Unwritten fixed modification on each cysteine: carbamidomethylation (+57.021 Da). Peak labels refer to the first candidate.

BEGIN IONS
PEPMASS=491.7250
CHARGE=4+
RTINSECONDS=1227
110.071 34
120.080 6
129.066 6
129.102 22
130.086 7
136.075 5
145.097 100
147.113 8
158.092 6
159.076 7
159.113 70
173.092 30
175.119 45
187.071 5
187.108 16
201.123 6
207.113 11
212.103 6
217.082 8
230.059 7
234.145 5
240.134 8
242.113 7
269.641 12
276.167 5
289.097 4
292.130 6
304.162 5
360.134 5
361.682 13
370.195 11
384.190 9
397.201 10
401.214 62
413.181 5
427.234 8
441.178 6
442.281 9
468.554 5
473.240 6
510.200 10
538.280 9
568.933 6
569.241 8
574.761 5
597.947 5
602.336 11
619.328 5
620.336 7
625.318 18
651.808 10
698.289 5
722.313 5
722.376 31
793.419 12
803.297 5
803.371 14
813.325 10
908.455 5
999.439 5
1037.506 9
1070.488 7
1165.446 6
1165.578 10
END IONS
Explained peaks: 110.07 = imm. H, 145.10 = a2, 158.09 = y1-NH3, 159.08 = int(AS), 159.11 = int(SV-CO), 173.09 = b2, 175.12 = y1, 187.07 = int(DA), 187.11 = int(SV), 242.11 = b3-H2O, 269.64 = y4++, 304.16 = y2, 361.68 = y6++, 384.19 = y3-NH3, 397.20 = y7++, 401.21 = y3, 468.55 = y12+++, 538.28 = y4
Call: TASVDSTHQEDAPSHPER
Est. probability: 99%
Modifications: none; Theoretical neutral mass: 1962.8668 Da; Explained intensity: 54%; Bond coverage: 8 of 17; Protein match: C2 domain-containing protein 2 (C2CD2, Q9Y426); Location: 536-553; Observed mass: 1962.871 Da; Stretches of unproven order: T1-A2, S3-S6, T7-D11, P13-S14

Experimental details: Sample source (organism): Homo sapiens. Experimental condition: clinical group: histologically normal; time: adult; material: adrenal gland; extract: SDS-PAGE gel protein fractionation; method: gel fractionation, LTQ Orbitrap Elite; fraction: 09. Precursors were fragmented using HCD.